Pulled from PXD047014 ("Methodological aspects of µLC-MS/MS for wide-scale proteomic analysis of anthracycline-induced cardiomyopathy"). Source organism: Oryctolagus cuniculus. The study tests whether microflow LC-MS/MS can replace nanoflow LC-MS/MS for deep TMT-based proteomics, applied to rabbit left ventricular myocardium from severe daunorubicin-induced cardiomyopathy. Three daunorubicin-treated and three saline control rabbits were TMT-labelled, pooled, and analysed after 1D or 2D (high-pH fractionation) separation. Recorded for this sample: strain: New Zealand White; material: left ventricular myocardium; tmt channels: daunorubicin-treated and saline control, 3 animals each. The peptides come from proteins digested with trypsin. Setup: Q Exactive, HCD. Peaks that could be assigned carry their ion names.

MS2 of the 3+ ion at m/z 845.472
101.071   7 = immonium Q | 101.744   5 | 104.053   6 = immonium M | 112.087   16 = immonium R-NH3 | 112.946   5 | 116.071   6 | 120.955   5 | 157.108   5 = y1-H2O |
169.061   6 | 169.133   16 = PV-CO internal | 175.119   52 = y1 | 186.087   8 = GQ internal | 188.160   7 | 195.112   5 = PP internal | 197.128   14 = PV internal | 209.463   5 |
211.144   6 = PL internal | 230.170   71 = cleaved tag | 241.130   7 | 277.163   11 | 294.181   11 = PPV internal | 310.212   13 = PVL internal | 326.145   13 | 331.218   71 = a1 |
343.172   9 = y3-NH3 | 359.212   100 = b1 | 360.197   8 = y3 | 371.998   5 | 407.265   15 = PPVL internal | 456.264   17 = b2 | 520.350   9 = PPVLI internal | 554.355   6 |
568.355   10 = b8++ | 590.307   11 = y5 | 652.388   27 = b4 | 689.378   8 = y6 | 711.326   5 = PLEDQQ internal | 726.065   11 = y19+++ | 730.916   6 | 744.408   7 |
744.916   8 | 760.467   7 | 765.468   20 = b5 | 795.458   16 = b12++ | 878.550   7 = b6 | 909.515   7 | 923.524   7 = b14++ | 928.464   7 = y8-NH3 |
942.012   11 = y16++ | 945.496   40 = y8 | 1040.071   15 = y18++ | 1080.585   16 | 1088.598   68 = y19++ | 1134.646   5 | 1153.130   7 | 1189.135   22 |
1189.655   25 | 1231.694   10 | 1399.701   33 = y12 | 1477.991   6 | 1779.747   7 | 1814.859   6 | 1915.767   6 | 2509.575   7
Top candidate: [+229.1629]-EPPVLITRPLEDQQVMVGQR (99%)
Calculated mass: 2533.3889 Da; Matched intensity: 76%; Neutral mass: 2533.394 Da